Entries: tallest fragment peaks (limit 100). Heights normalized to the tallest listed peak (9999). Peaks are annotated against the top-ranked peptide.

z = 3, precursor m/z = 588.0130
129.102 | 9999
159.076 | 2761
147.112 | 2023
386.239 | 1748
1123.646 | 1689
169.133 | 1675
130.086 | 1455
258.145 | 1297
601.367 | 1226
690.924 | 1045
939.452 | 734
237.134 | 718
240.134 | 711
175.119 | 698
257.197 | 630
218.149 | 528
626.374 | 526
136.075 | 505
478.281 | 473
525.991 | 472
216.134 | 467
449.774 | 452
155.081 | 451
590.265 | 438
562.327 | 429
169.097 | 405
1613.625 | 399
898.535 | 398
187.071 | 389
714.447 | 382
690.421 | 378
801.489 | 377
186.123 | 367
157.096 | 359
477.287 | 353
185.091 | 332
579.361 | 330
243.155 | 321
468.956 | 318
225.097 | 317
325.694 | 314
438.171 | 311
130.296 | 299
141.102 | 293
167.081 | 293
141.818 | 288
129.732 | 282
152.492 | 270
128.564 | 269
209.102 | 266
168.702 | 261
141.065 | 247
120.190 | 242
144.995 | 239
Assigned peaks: 147.112 y1+; 218.149 y2+; 386.239 y4+; 601.367 y6+; 714.447 y7+; 801.489 y8+; 898.535 y9+; 449.774 y9++; 478.281 y10++; 1123.646 y12+; 562.327 y12++; 626.374 y13++; 690.421 y14++; 525.991 y16+++; 187.071 b2+; 129.102 y1-H2O+; 130.086 y1-NH3+; 159.076 a2+; 240.134 internal-PAA
Peptide call: DAPVKKPAGPSISKPAAK
Confidence in the match: firm
Modifications: none; Molecular formula: C79H136N22O23; Error: +1.3 ppm; Bonds covered: 12 of 17; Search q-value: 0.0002; Species: Mus musculus; Observed mass: 1761.017 Da; Residues whose order the peaks leave open: D1-A2, P3-V4, P7-A8, S13-K14, P15-A16

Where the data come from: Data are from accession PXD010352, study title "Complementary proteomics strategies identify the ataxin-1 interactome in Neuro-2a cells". The biological source of the sample is Mus musculus. The sample: strain: Neuro-2a; material: cell lysate pulldown; genotype: GFP-ataxin-1[85Q] expression; treatment: arsenite; dose: 300 uM; time: 1 h arsenite after 24 h transfection; extract: GFP-trap pulldown. Proteolysis was carried out with trypsin. Data were collected on Q Exactive.